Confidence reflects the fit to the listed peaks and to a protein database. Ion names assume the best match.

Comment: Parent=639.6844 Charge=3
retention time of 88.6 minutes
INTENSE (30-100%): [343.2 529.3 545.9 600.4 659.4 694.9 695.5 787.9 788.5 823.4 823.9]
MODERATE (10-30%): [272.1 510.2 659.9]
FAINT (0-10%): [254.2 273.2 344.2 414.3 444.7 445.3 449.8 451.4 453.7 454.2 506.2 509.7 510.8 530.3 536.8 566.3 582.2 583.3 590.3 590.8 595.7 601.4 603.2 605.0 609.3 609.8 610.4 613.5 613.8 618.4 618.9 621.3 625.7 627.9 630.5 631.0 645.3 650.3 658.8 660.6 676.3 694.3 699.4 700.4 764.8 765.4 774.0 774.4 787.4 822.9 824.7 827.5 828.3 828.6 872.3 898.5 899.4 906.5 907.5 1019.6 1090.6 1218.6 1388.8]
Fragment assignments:
- 272.1: y2
- 343.2: y3
- 529.3: y4
- 600.4: y5
- 699.4: y6
- 827.5: y7
- 898.5: y8
- 676.3: b3
- 906.5: b5
- 453.7: b5++
- 1019.6: b6
- 510.2: b6++
- 1090.6: b7
- 545.9: b7++
- 1218.6: b8
- 609.8: b8++
- 659.4: b9++
- 1388.8: b10
- 694.9: b10++
- 787.9: b11++
- 823.4: b12++
- 530.3: y4 isotope
- 601.4: y5 isotope
- 700.4: y6 isotope
- 828.3: y7 isotope
- 899.4: y8 isotope
- 907.5: b5 isotope
Hits: {"[TMTpro]-EIETELAQVAWAPR": "99%"}
PTMs: a TMTpro tag on the N-terminus
Molecular formula: C80[13C]7H138N20[15N]2O26
Precursor mass error: -0.8 ppm
Matched intensity: 70%
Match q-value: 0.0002
From protein: GTPase Der (der, A0A291Q5A9)
Precursor neutral mass: 1916.031 Da

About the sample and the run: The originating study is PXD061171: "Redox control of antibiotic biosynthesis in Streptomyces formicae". Species sampled: Streptomyces formicae. Sample details: material: whole-cell biomass; medium: SFM agar; time: 5 days growth. The digest was prepared with trypsin. How were the spectra acquired? On Orbitrap Eclipse, using CID. Expect fragment mass errors of up to 0.5 m/z.